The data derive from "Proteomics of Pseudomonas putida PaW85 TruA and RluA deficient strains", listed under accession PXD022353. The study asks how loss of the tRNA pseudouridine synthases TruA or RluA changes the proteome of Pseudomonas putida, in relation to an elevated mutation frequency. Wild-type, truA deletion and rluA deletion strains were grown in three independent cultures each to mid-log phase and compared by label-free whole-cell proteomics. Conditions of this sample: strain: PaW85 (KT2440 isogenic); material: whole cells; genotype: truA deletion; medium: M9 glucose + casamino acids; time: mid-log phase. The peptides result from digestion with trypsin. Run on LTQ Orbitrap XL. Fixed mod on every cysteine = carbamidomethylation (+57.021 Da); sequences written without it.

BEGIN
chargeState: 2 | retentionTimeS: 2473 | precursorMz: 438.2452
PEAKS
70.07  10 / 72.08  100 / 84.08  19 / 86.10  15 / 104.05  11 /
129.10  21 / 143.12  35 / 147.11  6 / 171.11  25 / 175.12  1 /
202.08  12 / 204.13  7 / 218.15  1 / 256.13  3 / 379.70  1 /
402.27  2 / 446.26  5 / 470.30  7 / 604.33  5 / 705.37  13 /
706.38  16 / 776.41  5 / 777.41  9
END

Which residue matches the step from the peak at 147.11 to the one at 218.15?
The residue matching the gap of 71.04 is alanine (A), residue mass 71.04.

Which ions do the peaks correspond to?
{"72.08": "Imm-V", "143.12": "a2", "171.11": "b2", "129.10": "y1-H2O", "84.08": "Imm-K-NH3", "86.10": "Imm-L/I", "705.37": "y7", "147.11": "y1", "776.41": "y8", "604.33": "y6", "402.27": "y4", "379.70": "y8-H2O++", "218.15": "y2"}

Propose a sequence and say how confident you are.
VATSDLAAK (99%)

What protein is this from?
aconitate hydratase (acnA-II, Q88KF4), residues 372 to 380.

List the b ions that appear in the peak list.
b2.

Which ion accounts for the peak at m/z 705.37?
What appears at m/z 705.37 is y7, namely the last 7 residues (TSDLAAK), charge 1+.